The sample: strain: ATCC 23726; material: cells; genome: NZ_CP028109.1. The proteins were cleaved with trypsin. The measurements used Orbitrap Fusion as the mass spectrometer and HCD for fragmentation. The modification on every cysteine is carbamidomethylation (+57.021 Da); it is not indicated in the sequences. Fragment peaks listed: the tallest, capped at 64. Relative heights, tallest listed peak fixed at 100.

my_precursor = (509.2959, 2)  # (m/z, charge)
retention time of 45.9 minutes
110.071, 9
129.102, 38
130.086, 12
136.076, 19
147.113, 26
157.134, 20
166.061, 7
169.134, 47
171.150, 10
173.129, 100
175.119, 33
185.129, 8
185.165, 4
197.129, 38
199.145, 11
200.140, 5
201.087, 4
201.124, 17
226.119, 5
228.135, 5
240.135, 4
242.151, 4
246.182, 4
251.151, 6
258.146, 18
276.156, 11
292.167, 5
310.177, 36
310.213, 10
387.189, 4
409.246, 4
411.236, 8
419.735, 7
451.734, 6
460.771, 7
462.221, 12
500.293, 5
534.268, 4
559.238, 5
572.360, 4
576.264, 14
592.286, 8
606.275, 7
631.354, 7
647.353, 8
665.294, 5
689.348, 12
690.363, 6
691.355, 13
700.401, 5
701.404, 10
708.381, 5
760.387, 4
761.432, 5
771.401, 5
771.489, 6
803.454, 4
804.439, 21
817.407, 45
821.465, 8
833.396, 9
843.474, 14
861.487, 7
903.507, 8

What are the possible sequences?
{"PVIVYRDR": 0.95}

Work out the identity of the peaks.
m/z 136.076: imm Y
m/z 169.134: a2
m/z 175.119: y1
m/z 197.129: b2
m/z 310.213: b3
m/z 411.236: y6++
m/z 460.771: y7++
m/z 500.293: parent-H2O++
m/z 534.268: internal VYRD
m/z 592.286: y4-NH3
m/z 691.355: y5-NH3
m/z 708.381: y5
m/z 803.454: y6-H2O
m/z 804.439: y6-NH3
m/z 821.465: y6
m/z 843.474: b7
m/z 903.507: y7-NH3

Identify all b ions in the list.
b2, b3 and b7.

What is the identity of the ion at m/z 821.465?
The peak at m/z 821.465 belongs to y6, i.e. the last 6 residues (IVYRDR), charge 1+.

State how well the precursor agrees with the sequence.
Using the theoretical m/z of 509.2956, one obtains an error of +0.5 ppm.

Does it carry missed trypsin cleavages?
Count: 1. Location: after R6.